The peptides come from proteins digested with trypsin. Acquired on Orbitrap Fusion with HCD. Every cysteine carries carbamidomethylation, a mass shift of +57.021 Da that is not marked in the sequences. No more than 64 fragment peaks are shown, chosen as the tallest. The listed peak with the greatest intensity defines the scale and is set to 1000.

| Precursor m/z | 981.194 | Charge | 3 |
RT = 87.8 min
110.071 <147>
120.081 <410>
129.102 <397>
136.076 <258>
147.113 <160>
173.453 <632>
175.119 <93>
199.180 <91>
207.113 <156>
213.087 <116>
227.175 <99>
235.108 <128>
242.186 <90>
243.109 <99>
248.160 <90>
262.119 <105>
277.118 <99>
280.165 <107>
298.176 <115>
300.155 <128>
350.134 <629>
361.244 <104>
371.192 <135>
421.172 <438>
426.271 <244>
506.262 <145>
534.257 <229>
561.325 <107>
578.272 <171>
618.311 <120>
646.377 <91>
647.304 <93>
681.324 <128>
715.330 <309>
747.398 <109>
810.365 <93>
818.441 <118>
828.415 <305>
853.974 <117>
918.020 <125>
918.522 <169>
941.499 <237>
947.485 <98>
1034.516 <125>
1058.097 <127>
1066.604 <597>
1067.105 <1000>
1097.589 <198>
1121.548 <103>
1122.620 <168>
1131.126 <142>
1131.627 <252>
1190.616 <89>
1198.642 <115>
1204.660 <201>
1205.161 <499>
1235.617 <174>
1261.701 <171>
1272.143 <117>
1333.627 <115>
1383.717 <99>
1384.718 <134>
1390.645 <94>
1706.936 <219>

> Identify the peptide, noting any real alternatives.
AYDALFEPSLKPLINATGVILHTNMGR
How sure: very strong, 99%

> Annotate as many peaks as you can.
175.119 y1, 578.272 y5, 715.330 y6, 828.415 y7, 941.499 y8, 1097.589 y10, 1198.642 y11, 1383.717 y13, 1706.936 y16, 853.974 y16²⁺, 918.020 y17²⁺, 1066.604 y20²⁺, 1131.126 y21²⁺, 1204.660 y22²⁺, 235.108 b2, 350.134 b3, 421.172 b4, 534.257 b5, 681.324 b6, 810.365 b7, 1058.097 y20-NH3²⁺, 1122.620 y21-NH3²⁺, 207.113 a2, 506.262 a5, 199.180 internal-LI-CO, 227.175 internal-LI, 242.186 internal-LK, 277.118 internal-FE, 280.165 internal-PSL-H2O, 298.176 internal-PSL, 300.155 internal-DAL, 426.271 internal-PSLK, 110.071 imm(H), 120.081 imm(F), 136.076 imm(Y), 918.522 y17²⁺ M+1, 1067.105 y20²⁺ M+1, 1131.627 y21²⁺ M+1, 1205.161 y22²⁺ M+1, 1384.718 y13 M+1
Probably mixed in: YGVGVSVNIYGCGLDGPDSSEAWAELTK (3+), giving 147.113 y1, 248.160 y2, 361.244 y3, 561.325 y5, 818.441 y7, 947.485 y8, 1034.516 y9, 1121.548 y10, 1333.627 y12, 1390.645 y13